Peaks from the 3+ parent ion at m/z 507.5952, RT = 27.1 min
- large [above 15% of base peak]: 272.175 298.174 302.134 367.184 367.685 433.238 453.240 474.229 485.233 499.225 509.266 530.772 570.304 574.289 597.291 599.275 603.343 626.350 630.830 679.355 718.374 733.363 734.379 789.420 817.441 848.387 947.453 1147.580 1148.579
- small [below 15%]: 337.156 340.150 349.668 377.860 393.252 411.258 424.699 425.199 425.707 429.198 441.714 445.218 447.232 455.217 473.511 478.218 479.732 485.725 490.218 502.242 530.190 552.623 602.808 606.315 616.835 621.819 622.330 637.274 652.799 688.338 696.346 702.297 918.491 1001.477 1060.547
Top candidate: YPISIVDYHGQTK
Match probability: 99%
Chemical formula: C70H105N17O21
Calculated mass: 1519.7671 Da
Mass error: -2.2 ppm
Share of listed intensity explained: 55%
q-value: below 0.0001
Measured neutral mass: 1519.764 Da
Stretches of unproven order: G10-K13
Assignments: y10²⁺ at 574.289 | y8 at 947.453 | y11²⁺ at 630.830 | y12³⁺ at 453.240 | y12²⁺ at 679.355 | y7 at 848.387 | y8²⁺ at 474.229 | y5 at 570.304 | y4 at 433.238 | y6 at 733.363 | PIS internal at 298.174 | y6²⁺ at 367.184 | y9²⁺ at 530.772 | y10 at 1147.580 | PISI internal at 411.258 | y11-H2O²⁺ at 621.819 | y9 at 1060.547 | y7²⁺ at 424.699

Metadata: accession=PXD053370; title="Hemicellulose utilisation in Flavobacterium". The sample originates from Flavobacterium sp. F52. Proteins were proteolysed with trypsin. Instrument | Orbitrap Fusion.